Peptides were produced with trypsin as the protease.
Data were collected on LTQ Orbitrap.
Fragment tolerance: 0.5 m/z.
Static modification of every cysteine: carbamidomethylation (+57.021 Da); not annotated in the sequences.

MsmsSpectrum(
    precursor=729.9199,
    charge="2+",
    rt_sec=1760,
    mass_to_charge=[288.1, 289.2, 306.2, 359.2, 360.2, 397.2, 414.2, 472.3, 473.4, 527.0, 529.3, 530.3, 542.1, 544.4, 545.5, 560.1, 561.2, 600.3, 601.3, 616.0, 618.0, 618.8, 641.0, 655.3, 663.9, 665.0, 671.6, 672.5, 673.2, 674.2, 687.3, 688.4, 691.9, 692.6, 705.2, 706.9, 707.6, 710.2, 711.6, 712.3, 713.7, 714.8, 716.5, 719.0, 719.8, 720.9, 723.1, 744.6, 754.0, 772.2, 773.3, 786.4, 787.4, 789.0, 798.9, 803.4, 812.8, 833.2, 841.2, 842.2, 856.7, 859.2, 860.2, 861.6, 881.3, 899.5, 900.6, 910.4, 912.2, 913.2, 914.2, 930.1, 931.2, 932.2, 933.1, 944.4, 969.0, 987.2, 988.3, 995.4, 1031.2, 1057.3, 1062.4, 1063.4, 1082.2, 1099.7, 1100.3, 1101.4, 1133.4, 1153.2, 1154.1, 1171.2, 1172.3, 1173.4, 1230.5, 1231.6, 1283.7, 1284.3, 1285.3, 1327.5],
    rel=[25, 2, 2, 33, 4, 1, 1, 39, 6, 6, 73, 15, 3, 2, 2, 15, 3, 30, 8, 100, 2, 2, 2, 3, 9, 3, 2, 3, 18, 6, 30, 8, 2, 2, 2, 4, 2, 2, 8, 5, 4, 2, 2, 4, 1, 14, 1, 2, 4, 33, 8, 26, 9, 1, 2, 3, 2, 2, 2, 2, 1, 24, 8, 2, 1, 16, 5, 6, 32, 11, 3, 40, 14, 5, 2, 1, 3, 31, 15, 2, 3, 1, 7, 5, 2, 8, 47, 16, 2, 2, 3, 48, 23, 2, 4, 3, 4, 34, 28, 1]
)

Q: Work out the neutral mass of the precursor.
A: The calculation (m/z − 1.00728) × 2 returns 1457.825 Da.

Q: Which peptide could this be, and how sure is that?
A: {"DLPAYIVSAGLALR": "99%"}

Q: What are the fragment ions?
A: y12^2 616.0, y5 529.3, b11 1100.3, b9 930.1, y4 472.3, b7 772.2, y3 359.2, b10 987.2, y6 600.3, y7 687.3, y8 786.4, y2 288.1, b8 859.2, b6 673.2, b11 M+1 1101.4, y9 899.5, b5 560.1, b10 M+1 988.3, y5 M+1 530.3, p-18^2 720.9, b9 M+1 931.2, y8 M+1 787.4, b8 M+1 860.2, y6 M+1 601.3, b7 M+1 773.3, y7 M+1 688.4, y10 1062.4, b6 M+1 674.2, y4 M+1 473.4, y9 M+1 900.6, y10 M+1 1063.4, y12 1230.5, y3 M+1 360.2, y12 M+1 1231.6, b6-18 655.3, b5-18 542.1, b5 M+1 561.2

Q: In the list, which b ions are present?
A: b5, b6, b7, b8, b9, b10 and b11.

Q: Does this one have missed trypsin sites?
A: No site was missed.